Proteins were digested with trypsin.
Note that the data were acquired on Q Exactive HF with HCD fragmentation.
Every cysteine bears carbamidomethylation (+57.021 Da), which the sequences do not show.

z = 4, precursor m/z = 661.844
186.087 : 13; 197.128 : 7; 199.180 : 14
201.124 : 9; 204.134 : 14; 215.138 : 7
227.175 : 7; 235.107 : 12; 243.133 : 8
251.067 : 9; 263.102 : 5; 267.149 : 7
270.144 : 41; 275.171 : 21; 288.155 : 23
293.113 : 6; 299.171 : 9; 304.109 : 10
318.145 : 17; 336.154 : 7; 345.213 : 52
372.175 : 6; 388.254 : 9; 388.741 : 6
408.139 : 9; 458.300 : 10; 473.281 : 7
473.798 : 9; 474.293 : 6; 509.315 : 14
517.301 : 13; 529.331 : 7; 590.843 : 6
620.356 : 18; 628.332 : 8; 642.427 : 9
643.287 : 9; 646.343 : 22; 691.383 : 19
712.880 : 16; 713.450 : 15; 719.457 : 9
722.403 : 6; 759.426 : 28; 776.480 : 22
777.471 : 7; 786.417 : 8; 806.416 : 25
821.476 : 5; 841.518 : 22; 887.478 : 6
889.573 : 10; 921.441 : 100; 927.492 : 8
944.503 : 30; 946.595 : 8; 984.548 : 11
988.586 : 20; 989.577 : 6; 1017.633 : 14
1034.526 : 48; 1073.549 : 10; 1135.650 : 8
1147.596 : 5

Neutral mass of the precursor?
Result 2643.347 Da; calc: (m/z − 1.00728) × 4.

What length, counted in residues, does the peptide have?
The peptide is 25 residues long.

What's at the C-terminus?
Lysine [K].

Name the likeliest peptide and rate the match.
KVHIAAVGIGAYEDFEGQLEEIAGK
Posterior probability: 99%

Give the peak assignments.
204.134 = y2+, 275.171 = y3+, 299.171 = int. GQL, 372.175 = int. LEE, 388.254 = y4+, 388.741 = b8++, 408.139 = int. YED, 473.798 = b10++, 509.315 = b11++, 517.301 = y5+, 590.843 = b12++, 628.332 = y6-H2O+, 646.343 = y6+, 712.880 = b14++, 719.457 = b7+, 759.426 = y7+, 776.480 = b8+, 786.417 = b15++, 806.416 = y23+++, 887.478 = y8+, 889.573 = b9+, 927.492 = y9-NH3+, 944.503 = y9+, 946.595 = b10+, 1017.633 = b11+, 1073.549 = y10+